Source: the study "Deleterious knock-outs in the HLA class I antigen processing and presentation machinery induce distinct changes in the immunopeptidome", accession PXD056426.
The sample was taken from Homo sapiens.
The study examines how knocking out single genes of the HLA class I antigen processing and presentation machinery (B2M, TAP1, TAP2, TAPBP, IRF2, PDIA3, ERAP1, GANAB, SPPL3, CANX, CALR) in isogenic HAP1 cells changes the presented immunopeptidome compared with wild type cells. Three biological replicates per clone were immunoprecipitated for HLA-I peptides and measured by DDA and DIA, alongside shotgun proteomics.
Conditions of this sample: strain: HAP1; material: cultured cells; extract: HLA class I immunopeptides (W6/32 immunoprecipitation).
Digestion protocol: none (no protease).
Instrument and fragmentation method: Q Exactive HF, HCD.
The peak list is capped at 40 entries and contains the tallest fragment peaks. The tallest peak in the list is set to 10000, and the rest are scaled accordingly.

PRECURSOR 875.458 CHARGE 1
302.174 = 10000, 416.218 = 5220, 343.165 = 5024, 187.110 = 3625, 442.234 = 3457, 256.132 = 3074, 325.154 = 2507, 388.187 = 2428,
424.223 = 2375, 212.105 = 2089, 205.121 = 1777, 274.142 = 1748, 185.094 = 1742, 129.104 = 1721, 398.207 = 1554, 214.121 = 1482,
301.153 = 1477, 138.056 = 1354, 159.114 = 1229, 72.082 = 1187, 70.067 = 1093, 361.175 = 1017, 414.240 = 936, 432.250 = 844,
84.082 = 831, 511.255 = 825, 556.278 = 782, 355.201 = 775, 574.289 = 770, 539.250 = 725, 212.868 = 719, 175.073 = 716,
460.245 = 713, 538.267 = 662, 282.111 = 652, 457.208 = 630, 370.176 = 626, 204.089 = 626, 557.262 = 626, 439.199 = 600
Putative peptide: SVSSVNPSV
Confidence: 0.99
Mods: none; Formula: C36H62N10O15; Bond coverage: 6 of 8; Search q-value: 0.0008; Source protein: Golgin subfamily A member 5 (GOLGA5, Q8TBA6); Residues: 157-165; Organism: Homo sapiens
Fragment annotation:
  205.121 y2 +SV
  302.174 y3 +P
  416.218 y4 +N
  187.110 b2 +SV
  274.142 b3 +S
  361.175 b4 +S
  460.245 b5 +V
  574.289 b6 +N
  398.207 y4-H2O
  343.165 b4-H2O
  442.234 b5-H2O
  556.278 b6-H2O
  557.262 b6-NH3
  159.114 a2
  432.250 a5
  175.073 int(SS)
  185.094 int(PS)
  212.105 int(NP)
  214.121 int(VN)
  301.153 int(SVN)
  388.187 int(SSVN)
  70.067 immonium P
  72.082 immonium V